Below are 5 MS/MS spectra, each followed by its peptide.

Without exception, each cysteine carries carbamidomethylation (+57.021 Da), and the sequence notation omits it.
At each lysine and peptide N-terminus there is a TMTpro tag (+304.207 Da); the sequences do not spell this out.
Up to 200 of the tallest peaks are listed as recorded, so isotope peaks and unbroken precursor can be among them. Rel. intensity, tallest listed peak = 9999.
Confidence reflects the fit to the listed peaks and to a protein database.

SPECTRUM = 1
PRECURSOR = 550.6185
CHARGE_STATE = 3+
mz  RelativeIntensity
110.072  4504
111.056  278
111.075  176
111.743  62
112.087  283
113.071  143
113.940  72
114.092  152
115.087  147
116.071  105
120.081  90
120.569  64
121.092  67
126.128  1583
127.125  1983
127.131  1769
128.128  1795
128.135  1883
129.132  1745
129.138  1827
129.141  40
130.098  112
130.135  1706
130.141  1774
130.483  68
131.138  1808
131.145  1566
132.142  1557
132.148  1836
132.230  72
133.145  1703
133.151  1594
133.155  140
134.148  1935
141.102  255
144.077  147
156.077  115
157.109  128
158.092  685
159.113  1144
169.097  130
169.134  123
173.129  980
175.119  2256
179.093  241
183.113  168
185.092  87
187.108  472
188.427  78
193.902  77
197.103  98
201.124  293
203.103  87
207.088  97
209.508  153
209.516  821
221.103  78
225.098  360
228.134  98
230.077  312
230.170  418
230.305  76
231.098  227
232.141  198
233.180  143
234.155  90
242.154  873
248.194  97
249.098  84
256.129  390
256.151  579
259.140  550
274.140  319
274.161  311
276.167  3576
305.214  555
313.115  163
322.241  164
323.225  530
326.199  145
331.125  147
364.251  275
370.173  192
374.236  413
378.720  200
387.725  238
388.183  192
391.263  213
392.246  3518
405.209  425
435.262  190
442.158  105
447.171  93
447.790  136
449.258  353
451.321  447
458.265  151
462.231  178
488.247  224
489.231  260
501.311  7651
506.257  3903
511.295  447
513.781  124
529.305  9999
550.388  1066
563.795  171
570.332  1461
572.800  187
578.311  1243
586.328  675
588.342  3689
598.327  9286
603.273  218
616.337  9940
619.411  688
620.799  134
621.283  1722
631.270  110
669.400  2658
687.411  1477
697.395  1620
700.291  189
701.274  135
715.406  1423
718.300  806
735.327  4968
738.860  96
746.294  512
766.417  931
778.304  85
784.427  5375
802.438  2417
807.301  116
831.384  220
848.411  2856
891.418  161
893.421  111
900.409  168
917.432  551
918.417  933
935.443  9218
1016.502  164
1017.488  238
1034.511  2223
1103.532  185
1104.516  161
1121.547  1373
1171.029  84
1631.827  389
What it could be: {"SHSVSLNDTETR": "very high, 99%"}
Mass error: -0.3 ppm | Matched intensity: 87% | Bonds covered: 11 of 11 | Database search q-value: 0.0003
Peak labels: y1+ = 175.119, y2+ = 276.167, y3+ = 405.209, y4+ = 506.257, y5+ = 621.283, y6+ = 735.327, y7+ = 848.411, y8+ = 935.443, y9+ = 1034.511, y10+ = 1121.547, b1+ = 392.246, b2+ = 529.305, b3+ = 616.337, b4+ = 715.406, b5+ = 802.438, b6++ = 458.265, b8++ = 572.800, y1-H2O+ = 157.109, y1-NH3+ = 158.092, y2-NH3+ = 259.140, y3-NH3+ = 388.183, y4-H2O+ = 488.247, y4-NH3+ = 489.231, y5-H2O+ = 603.273, y6-NH3+ = 718.300, y7-NH3+ = 831.384, y8-H2O+ = 917.432, y8-NH3+ = 918.417, y9-H2O+ = 1016.502, y9-NH3+ = 1017.488, y10-H2O+ = 1103.532, y10-NH3+ = 1104.516, y11-H2O++ = 620.799, b2-H2O+ = 511.295, b2-H2O++ = 256.151, b3-H2O+ = 598.327, b4-H2O+ = 697.395, b5-H2O+ = 784.427, b6-H2O++ = 449.258, b8-H2O++ = 563.795, a1+ = 364.251, a2+ = 501.311, a3+ = 588.342, a4+ = 687.411, internal SV-CO = 159.113, internal SV-H2O = 169.097, internal SL-CO = 173.129, internal SL-H2O = 183.113, internal SV = 187.108, internal HS-CO = 197.103, internal SL = 201.124, internal TE-CO = 203.103, internal HS-H2O = 207.088, internal HS = 225.098, internal LN = 228.134, internal ND = 230.077, internal TE = 231.098, internal SVS-H2O = 256.129, internal SVS = 274.140, internal NDT-H2O = 313.115, internal NDT = 331.125, internal DTET = 447.171, imm(H) = 110.072, imm(R-NH3) = 112.087, cleaved tag = 305.214, reporter ion = 126.128, reporter ion = 127.125, reporter ion = 127.131, reporter ion = 128.128, reporter ion = 128.135, reporter ion = 129.132, reporter ion = 129.138, reporter ion = 129.141, reporter ion = 130.135, reporter ion = 130.141, reporter ion = 131.138, reporter ion = 131.145, reporter ion = 132.142, reporter ion = 132.148, reporter ion = 133.145, reporter ion = 133.151, reporter ion = 133.155, reporter ion = 134.148, imm(H) iso1 = 111.075

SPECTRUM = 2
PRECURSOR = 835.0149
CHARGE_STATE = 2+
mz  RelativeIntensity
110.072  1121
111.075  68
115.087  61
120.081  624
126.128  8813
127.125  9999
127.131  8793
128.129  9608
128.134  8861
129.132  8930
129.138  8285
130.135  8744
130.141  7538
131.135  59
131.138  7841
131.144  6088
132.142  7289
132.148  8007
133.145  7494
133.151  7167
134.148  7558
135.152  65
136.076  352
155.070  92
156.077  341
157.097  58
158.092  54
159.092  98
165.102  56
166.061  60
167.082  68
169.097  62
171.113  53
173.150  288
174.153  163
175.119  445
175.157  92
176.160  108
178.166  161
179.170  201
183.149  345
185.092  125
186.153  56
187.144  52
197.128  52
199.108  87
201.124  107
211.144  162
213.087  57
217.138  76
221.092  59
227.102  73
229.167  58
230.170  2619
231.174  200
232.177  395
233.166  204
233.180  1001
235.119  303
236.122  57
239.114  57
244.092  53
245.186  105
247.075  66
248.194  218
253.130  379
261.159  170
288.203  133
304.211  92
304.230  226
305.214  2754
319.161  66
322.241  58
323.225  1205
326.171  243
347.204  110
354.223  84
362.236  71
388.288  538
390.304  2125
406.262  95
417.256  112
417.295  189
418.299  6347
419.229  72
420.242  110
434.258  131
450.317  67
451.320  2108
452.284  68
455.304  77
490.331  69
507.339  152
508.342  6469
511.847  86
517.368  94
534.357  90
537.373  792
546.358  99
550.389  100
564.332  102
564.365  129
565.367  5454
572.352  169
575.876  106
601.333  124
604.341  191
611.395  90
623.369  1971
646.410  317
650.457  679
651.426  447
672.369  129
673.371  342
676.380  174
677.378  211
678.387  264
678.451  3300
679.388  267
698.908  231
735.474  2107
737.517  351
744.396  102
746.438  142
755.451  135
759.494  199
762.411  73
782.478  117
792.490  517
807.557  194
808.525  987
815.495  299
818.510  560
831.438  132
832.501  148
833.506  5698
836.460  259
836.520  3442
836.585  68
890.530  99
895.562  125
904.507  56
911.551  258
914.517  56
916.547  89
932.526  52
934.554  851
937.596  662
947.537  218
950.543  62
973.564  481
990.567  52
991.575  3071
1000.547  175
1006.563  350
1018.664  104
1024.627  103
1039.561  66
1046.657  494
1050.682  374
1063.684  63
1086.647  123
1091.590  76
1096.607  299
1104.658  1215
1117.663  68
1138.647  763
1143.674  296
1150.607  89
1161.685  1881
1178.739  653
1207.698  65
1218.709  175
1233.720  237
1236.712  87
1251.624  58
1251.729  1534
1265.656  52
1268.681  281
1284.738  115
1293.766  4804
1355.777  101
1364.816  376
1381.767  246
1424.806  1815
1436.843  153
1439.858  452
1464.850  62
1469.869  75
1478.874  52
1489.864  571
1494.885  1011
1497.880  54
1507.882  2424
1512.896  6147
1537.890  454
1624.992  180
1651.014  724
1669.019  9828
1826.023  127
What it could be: {"LFIGTPIDGK": "very high, 99%"}
Mass error: +2.7 ppm | Matched intensity: 77% | Bonds covered: 8 of 9 | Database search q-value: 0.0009
Peak labels: y1+ = 451.320, y2+ = 508.342, y3+ = 623.369, y5++ = 417.256, y6+ = 934.554, y7+ = 991.575, y8+ = 1104.658, y9+ = 1251.729, b1+ = 418.299, b2+ = 565.367, b3+ = 678.451, b4+ = 735.474, b7+ = 1046.657, b8+ = 1161.685, b9+ = 1218.709, y2-H2O+ = 490.331, y5-H2O+ = 815.495, y6-H2O+ = 916.547, y7-H2O+ = 973.564, y8-H2O+ = 1086.647, y9-H2O+ = 1233.720, b5-H2O+ = 818.510, b8-H2O+ = 1143.674, a1+ = 390.304, a2+ = 537.373, a3+ = 650.457, a7+ = 1018.664, parent+ = 1669.019, internal IG = 171.113, internal PI-CO = 183.149, internal TP = 199.108, internal PI = 211.144, internal FI-CO = 233.166, internal FI = 261.159, internal PID = 326.171, internal FIGT = 419.229, imm(F) = 120.081, cleaved tag = 305.214, reporter ion = 126.128, reporter ion = 127.125, reporter ion = 127.131, reporter ion = 128.129, reporter ion = 128.134, reporter ion = 129.132, reporter ion = 129.138, reporter ion = 130.135, reporter ion = 130.141, reporter ion = 131.135, reporter ion = 131.138, reporter ion = 131.144, reporter ion = 132.142, reporter ion = 132.148, reporter ion = 133.145, reporter ion = 133.151, reporter ion = 134.148, reporter ion = 135.152

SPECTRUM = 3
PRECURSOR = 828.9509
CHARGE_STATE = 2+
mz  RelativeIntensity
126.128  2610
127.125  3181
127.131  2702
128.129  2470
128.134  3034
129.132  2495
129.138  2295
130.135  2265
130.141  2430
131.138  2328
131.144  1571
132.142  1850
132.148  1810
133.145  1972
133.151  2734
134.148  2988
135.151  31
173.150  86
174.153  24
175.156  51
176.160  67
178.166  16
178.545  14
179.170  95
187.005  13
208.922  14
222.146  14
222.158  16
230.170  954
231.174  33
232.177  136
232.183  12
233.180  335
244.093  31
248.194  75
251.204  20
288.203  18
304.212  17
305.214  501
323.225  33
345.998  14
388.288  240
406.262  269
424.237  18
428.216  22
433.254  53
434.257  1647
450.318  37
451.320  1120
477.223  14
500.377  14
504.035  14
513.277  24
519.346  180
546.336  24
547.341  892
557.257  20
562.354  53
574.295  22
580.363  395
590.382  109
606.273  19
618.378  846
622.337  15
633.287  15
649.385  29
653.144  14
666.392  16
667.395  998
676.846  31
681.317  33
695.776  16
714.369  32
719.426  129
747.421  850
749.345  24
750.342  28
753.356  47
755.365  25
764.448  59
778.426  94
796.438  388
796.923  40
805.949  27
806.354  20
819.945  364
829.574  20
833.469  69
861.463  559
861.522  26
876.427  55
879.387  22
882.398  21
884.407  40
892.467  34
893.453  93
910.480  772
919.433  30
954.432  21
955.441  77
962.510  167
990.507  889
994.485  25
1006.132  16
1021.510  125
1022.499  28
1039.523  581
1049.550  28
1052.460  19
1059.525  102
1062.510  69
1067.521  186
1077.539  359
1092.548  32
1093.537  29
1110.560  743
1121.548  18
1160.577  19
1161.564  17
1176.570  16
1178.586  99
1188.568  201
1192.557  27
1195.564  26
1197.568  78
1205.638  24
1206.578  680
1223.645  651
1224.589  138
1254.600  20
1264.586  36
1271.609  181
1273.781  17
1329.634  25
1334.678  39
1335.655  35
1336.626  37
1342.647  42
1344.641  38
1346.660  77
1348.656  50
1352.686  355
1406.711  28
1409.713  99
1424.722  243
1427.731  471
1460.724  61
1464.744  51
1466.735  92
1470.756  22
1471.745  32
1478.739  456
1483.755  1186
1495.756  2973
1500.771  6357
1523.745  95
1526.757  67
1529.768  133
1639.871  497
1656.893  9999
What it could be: {"ELAENESEK": "very high, 99%"}
Mass error: +0.6 ppm | Matched intensity: 78% | Bonds covered: 8 of 8 | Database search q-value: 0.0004
Peak labels: y1+ = 451.320, y2+ = 580.363, y3+ = 667.395, y4+ = 796.438, y5+ = 910.480, y6+ = 1039.523, y7+ = 1110.560, y8+ = 1223.645, b1+ = 434.257, b2+ = 547.341, b3+ = 618.378, b4+ = 747.421, b5+ = 861.463, b6+ = 990.507, b7+ = 1077.539, b8+ = 1206.578, y2-H2O+ = 562.354, y3-H2O+ = 649.385, y4-H2O+ = 778.426, y5-H2O+ = 892.467, y5-NH3+ = 893.453, y6-H2O+ = 1021.510, y6-NH3+ = 1022.499, y7-H2O+ = 1092.548, y7-NH3+ = 1093.537, y8-H2O+ = 1205.638, b7-H2O+ = 1059.525, b8-H2O+ = 1188.568, a1+ = 406.262, a2+ = 519.346, a3+ = 590.382, a4+ = 719.426, a5+ = 833.469, a6+ = 962.510, a7+ = 1049.550, a8+ = 1178.586, parent-H2O++ = 819.945, parent+ = 1656.893, internal LAEN = 428.216, cleaved tag = 305.214, reporter ion = 126.128, reporter ion = 127.125, reporter ion = 127.131, reporter ion = 128.129, reporter ion = 128.134, reporter ion = 129.132, reporter ion = 129.138, reporter ion = 130.135, reporter ion = 130.141, reporter ion = 131.138, reporter ion = 131.144, reporter ion = 132.142, reporter ion = 132.148, reporter ion = 133.145, reporter ion = 133.151, reporter ion = 134.148, reporter ion = 135.151

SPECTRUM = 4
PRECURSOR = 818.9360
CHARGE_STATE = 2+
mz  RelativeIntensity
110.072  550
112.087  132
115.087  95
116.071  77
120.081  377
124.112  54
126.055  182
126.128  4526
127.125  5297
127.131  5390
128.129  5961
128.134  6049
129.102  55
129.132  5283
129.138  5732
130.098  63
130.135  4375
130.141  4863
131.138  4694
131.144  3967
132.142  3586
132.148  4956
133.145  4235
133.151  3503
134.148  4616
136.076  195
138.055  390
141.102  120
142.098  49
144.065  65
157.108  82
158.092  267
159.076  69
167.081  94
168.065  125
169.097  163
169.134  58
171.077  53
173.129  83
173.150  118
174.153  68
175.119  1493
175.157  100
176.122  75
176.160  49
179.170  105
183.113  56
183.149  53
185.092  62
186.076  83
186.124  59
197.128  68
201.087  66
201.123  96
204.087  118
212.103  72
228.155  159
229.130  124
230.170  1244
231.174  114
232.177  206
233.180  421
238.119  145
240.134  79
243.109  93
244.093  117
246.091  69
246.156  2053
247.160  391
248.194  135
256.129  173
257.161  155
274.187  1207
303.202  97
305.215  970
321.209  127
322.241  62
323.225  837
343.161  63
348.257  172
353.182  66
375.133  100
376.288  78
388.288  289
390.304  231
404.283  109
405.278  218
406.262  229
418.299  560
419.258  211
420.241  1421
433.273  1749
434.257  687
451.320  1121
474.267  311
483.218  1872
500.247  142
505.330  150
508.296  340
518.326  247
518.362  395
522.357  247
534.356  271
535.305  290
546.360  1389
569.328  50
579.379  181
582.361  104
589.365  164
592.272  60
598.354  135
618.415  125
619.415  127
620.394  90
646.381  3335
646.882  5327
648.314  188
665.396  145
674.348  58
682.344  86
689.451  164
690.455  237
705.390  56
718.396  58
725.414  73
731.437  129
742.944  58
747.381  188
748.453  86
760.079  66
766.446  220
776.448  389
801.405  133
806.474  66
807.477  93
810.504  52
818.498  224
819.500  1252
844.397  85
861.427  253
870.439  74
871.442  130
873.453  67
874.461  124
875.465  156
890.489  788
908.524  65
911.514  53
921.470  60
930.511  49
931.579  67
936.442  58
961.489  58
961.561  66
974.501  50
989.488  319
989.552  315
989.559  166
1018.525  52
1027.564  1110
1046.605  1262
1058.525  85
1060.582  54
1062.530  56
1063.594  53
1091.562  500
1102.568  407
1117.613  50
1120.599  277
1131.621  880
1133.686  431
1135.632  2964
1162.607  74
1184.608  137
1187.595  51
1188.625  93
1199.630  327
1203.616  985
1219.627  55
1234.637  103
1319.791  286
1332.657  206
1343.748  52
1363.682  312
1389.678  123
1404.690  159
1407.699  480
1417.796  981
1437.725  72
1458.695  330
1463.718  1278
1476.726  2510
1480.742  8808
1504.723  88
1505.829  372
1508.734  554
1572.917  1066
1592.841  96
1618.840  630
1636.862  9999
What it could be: {"ETLQNVMNEVR": "high, 90%"}
Mass error: -0.0 ppm | Matched intensity: 61% | Bonds covered: 10 of 10 | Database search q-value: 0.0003
Peak labels: y1+ = 175.119, y2+ = 274.187, y5+ = 648.314, y6+ = 747.381, y7+ = 861.427, y8+ = 989.488, y9+ = 1102.568, y10+ = 1203.616, b1+ = 434.257, b2+ = 535.305, b4+ = 776.448, b5+ = 890.489, b6+ = 989.559, b7+ = 1120.599, b8+ = 1234.637, b9+ = 1363.682, y1-H2O+ = 157.108, y1-NH3+ = 158.092, y2-NH3+ = 257.161, y4-NH3+ = 500.247, y7-NH3+ = 844.397, a1+ = 406.262, a3+ = 620.394, a4+ = 748.453, a6+ = 961.561, parent+ = 1636.862, imm(R-NH3) = 112.087, cleaved tag = 305.215, reporter ion = 126.128, reporter ion = 127.125, reporter ion = 127.131, reporter ion = 128.129, reporter ion = 128.134, reporter ion = 129.132, reporter ion = 129.138, reporter ion = 130.135, reporter ion = 130.141, reporter ion = 131.138, reporter ion = 131.144, reporter ion = 132.142, reporter ion = 132.148, reporter ion = 133.145, reporter ion = 133.151, reporter ion = 134.148, y1+ iso1 = 176.122

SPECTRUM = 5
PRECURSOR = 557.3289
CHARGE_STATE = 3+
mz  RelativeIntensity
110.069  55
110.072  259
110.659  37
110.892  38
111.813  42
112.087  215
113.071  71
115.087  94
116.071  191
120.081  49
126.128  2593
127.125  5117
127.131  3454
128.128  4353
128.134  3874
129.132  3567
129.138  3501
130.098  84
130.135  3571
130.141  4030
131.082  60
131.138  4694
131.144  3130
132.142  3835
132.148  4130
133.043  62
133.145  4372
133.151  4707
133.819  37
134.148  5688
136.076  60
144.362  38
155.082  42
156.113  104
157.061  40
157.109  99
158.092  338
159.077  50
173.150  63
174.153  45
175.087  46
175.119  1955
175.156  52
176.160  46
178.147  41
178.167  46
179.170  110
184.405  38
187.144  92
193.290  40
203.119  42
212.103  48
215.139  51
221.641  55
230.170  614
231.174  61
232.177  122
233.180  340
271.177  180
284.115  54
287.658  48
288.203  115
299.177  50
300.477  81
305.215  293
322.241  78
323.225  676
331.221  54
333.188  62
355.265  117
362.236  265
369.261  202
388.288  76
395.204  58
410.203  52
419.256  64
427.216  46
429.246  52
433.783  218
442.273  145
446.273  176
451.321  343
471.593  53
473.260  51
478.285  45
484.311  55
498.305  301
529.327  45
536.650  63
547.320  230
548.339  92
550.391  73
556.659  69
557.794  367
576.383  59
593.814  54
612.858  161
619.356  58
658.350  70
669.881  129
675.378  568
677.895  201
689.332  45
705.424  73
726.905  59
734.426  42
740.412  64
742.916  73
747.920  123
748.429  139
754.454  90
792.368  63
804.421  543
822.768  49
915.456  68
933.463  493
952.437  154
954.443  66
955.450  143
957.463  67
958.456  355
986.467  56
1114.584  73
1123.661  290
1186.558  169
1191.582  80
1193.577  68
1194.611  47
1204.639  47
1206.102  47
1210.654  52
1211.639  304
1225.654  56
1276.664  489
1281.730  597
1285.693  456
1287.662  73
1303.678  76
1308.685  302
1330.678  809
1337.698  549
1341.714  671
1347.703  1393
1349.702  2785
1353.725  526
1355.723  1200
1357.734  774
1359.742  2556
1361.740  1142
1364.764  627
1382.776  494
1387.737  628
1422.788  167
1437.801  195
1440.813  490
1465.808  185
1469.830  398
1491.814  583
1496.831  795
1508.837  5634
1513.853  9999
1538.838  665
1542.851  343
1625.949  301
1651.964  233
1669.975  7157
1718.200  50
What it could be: {"KEEQTGTLR": "high, 90%"}
Mass error: -0.4 ppm | Matched intensity: 65% | Bonds covered: 8 of 8 | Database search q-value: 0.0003
Peak labels: y1+ = 175.119, y2+ = 288.203, y4+ = 446.273, y5+ = 547.320, y6+ = 675.378, y7+ = 804.421, y8+ = 933.463, b1++ = 369.261, b2++ = 433.783, b3++ = 498.305, b4+ = 1123.661, b5++ = 612.858, b6+ = 1281.730, b7+ = 1382.776, b8++ = 748.429, y1-H2O+ = 157.109, y1-NH3+ = 158.092, y2-NH3+ = 271.177, y4-NH3+ = 429.246, y6-NH3+ = 658.350, y8-H2O+ = 915.456, b7-H2O+ = 1364.764, parent+ = 1669.975, imm(R-NH3) = 112.087, cleaved tag = 305.215, reporter ion = 126.128, reporter ion = 127.125, reporter ion = 127.131, reporter ion = 128.128, reporter ion = 128.134, reporter ion = 129.132, reporter ion = 129.138, reporter ion = 130.135, reporter ion = 130.141, reporter ion = 131.138, reporter ion = 131.144, reporter ion = 132.142, reporter ion = 132.148, reporter ion = 133.145, reporter ion = 133.151, reporter ion = 134.148

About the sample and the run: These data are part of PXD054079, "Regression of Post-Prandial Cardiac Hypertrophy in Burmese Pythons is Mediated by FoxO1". This one is from Python bivittatus. Proteolysis was carried out with trypsin. Measurements were performed with Q Exactive HF-X as the instrument. Note that fragments of known charge are reported as if singly charged.